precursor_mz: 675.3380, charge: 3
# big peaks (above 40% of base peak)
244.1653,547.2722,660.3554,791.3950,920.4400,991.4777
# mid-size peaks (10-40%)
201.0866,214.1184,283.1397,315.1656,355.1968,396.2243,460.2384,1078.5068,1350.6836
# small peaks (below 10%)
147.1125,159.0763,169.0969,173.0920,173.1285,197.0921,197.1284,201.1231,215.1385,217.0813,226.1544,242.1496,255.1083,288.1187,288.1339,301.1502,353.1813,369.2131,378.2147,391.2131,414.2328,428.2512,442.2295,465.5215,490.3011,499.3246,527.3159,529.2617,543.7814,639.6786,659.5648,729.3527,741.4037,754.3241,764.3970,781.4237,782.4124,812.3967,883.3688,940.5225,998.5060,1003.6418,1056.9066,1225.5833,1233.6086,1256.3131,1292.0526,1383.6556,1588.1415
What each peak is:
147.1125,y1
244.1653,y2
460.2384,y4
547.2722,y5
660.3554,y6
791.3950,y7
920.4400,y8
991.4777,y9
1078.5068,y10
1225.5833,y11
1383.6556,y13
214.1184,b2
301.1502,b3
414.2328,b4
527.3159,b5
1233.6086,b12
226.1544,y2-H2O
355.1968,y3-H2O
442.2295,y4-H2O
529.2617,y5-H2O
197.0921,b2-NH3
283.1397,b3-H2O
396.2243,b4-H2O
781.4237,b8-H2O
499.3246,a5
159.0763,internal-GT
173.0920,internal-AE-CO
173.1285,internal-SL-CO
201.0866,internal-AE
201.1231,internal-SL
217.0813,internal-SE
288.1187,internal-SAE
315.1656,internal-NSL
428.2512,internal-NSLL
Likeliest peptide: VNSLLNGTFSAEMLSSEPK
Reliability: near certain, 99%
Modified residues: none
Theoretical neutral mass: 2022.9932 Da
Error: -0.5 ppm
Cleavages seen: 15 of 18
Protein: tRNA (adenine(58)-N(1))-methyltransferase non-catalytic subunit TRM6 (Trmt6, Q8CE96)
Position in protein: 263-281
Precursor neutral mass: 2022.992 Da
Residues the ladder does not order: V1-N2, G7-T8, S16-E17

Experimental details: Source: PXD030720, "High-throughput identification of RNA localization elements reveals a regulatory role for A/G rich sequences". Organism of origin: Mus musculus. Conditions of this sample: material: RNA pull-down eluate from differentiated neuronal cell lysate; extract: desthiobiotinylated RNA affinity purification. Proteolysis was carried out with trypsin. Instrument | Q Exactive HF. Fragments with a clear isotope pattern were recalculated as singly charged ions.